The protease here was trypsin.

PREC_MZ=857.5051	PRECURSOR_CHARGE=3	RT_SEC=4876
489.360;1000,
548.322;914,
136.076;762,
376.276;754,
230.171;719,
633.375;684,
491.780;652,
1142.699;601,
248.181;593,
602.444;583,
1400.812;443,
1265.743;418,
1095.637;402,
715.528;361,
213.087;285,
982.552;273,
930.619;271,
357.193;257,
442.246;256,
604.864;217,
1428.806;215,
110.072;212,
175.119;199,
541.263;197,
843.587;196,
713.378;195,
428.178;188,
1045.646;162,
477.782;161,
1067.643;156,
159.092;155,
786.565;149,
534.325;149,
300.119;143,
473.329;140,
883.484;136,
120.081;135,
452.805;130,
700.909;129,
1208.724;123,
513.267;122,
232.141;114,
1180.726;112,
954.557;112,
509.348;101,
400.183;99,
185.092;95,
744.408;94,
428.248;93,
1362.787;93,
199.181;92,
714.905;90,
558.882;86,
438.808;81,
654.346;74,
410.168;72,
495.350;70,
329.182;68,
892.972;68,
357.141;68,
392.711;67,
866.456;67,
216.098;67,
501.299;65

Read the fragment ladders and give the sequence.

Neutral mass 2569.493 Da (precursor m/z 857.5051, 3+).

The y ions, taken from the C-terminus, build up from water plus a proton (19.018):
y1 376.276: +357.258 = K(+229.16)
y2 489.360: +113.084 = L/I
y3 602.444: +113.084 = L/I
y4 715.528: +113.084 = L/I
y5 786.565: +71.037 = A
y6 843.587: +57.022 = G
y7 930.619: +87.032 = S
y8 1045.646: +115.027 = D
y9 1142.699: +97.053 = P
y11 1362.787: +220.088 = a mass that would fit G + Y
From: last y ion; to: whole peptide (MH+); difference: 1207.71 = a gap (residues unknown)

b ions: N-terminus first, starting mass one proton (1.007):
b2 501.299: +500.292 = a mass that would fit D + R, after taking off the terminal +229.16
b4 713.378: +212.079 = a mass that would fit D + P
b6 883.484: +170.106 = a mass that would fit A + V, or G + L/I
b7 982.552: +99.068 = V
b8 1095.637: +113.085 = L/I
b9 1208.724: +113.087 = L/I
b10 1265.743: +57.019 = G
b11 1428.806: +163.063 = Y

These steps get as far as <gap 500.292><gap 212.079><gap 170.106>VLLGYPDSGALLLK(tmt), leaving the gaps open. L stands for leucine or isoleucine, which have the same mass.

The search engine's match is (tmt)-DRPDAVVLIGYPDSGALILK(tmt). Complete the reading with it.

500.292 = (tmt)-DR (calculated 500.291)
212.079 = PD (calculated 212.080)
170.106 = AV (calculated 170.106)
Whole peptide: calculated 2569.489 Da, measured 2569.493.

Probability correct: 99%
Peak assignments:
136.08: immonium Y
185.09: internal PD-CO
213.09: internal PD
216.10: internal SGA
230.17: tag ion
300.12: internal PDS
329.18: internal SGAL
357.14: internal PDSG
357.19: b4^2
376.28: y1
392.71: b5^2
428.18: internal PDSGA
442.25: b6^2
489.36: y2
491.78: b7^2
501.30: b2
541.26: internal PDSGAL
548.32: b8^2
602.44: y3
604.86: b9^2
633.38: b10^2
713.38: b4
714.91: b11^2
715.53: y4
786.57: y5
843.59: y6
866.46: b6-NH3
883.48: b6
892.97: b15^2
930.62: y7
954.56: a7
982.55: b7
1045.65: y8
1067.64: a8
1095.64: b8
1142.70: y9
1180.73: a9
1208.72: b9
1265.74: b10
1362.79: y11
1400.81: a11
1428.81: b11